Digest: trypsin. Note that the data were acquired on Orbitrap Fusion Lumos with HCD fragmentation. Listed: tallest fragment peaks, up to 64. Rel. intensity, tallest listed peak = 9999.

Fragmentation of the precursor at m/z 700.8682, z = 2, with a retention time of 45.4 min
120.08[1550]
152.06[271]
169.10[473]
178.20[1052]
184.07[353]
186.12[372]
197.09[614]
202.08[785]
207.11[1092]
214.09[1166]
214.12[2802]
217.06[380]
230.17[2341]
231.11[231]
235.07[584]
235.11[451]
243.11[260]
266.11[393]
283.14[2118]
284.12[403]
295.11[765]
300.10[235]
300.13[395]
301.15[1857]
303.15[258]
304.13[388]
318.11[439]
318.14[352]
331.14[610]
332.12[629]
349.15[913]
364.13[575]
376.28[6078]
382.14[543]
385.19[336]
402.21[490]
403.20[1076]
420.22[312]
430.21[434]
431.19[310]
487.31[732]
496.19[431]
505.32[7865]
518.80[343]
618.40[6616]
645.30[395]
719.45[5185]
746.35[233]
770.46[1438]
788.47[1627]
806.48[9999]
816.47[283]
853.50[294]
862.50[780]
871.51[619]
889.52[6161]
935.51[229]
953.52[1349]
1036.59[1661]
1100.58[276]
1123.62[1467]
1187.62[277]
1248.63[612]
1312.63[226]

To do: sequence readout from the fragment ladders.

Given a precursor m/z of 700.8682 and a charge of 2+, the neutral mass equals 1399.722 Da.

Reading from the C-terminal end, the y series starts at water plus a proton (19.018):
y1 376.28: +357.26 = K(+229.16)
y2 505.32: +129.04 = E
y3 618.40: +113.08 = L/I
y4 719.45: +101.05 = T
y5 806.48: +87.03 = S
y6 953.52: +147.04 = M(+15.99)
y7 1100.58: +147.06 = F
y8 1187.62: +87.04 = S
Whole peptide (MH+) minus the last y ion: 213.11 = a gap consistent with G + R, or N + V

With a proton (1.007) as the starting point, the b ladder from the N-terminus reads:
b2 214.12: +213.11 = a gap consistent with G + R, or N + V
b3 301.15: +87.03 = S

Together the steps give [213.11 Da]SFM(ox)STLEK(tmt), with each open stretch written as its mass. Read L as L or I.

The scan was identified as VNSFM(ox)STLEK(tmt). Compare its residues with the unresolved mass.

213.11: VN, 213.111 by calculation
Total: 1399.722 Da calculated, 1399.722 Da from the precursor.

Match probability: 99%
Peak identities: 120.08 F immonium, 184.07 int. NS-H2O, 186.12 a_2, 197.09 b_2-NH3, 202.08 int. NS, 207.11 int. SF-CO, 214.12 b_2, 217.06 int. M(ox)S-H2O, 230.17 intact tag, 235.07 int. M(ox)S, 235.11 int. SF, 283.14 b_3-H2O, 284.12 b_3-NH3, 295.11 int. FM(ox), 301.15 b_3, 331.14 int. NSF-H2O, 349.15 int. NSF, 364.13 int. SFM(ox)-H2O, 376.28 y_1, 382.14 int. SFM(ox), 430.21 b_4-H2O, 431.19 b_4-NH3, 487.31 y_2-H2O, 496.19 int. NSFM(ox), 505.32 y_2, 618.40 y_3, 719.45 y_4, 788.47 y_5-H2O, 806.48 y_5, 889.52 y_6-CH4SO, 935.51 y_6-H2O, 953.52 y_6, 1036.59 y_7-CH4SO, 1100.58 y_7, 1123.62 y_8-CH4SO, 1187.62 y_8